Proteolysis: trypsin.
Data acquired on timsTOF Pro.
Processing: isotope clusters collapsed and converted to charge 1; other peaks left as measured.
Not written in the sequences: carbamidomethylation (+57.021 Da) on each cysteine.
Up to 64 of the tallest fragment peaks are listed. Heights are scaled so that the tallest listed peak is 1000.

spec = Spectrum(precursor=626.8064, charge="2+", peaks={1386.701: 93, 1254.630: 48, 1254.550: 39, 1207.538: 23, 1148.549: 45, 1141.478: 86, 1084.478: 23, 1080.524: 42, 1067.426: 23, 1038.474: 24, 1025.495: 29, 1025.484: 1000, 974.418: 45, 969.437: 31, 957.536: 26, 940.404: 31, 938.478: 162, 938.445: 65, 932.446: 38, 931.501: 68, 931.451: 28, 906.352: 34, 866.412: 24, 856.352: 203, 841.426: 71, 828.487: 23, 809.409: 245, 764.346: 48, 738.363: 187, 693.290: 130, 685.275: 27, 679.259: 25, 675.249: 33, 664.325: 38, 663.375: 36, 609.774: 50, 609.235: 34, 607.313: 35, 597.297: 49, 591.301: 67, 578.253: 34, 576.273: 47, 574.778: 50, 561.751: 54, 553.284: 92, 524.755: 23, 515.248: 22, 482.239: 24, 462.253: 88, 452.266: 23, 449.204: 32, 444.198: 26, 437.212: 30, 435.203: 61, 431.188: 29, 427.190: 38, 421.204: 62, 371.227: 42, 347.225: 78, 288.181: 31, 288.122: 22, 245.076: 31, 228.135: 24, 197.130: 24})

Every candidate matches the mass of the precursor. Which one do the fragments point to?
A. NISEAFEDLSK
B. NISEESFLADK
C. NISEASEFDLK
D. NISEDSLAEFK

A
b and y ions matched: 9 for A, 4 for B, 6 for C and 4 for D.

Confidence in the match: very strong
Interpreted peaks: 347.225 -> y3, 462.253 -> y4, 591.301 -> y5, 738.363 -> y6, 809.409 -> y7, 938.445 -> y8, 1025.484 -> y9, 228.135 -> b2, 515.248 -> b5, 427.190 -> b4-NH3, 245.076 -> int ED, 288.122 -> int SEA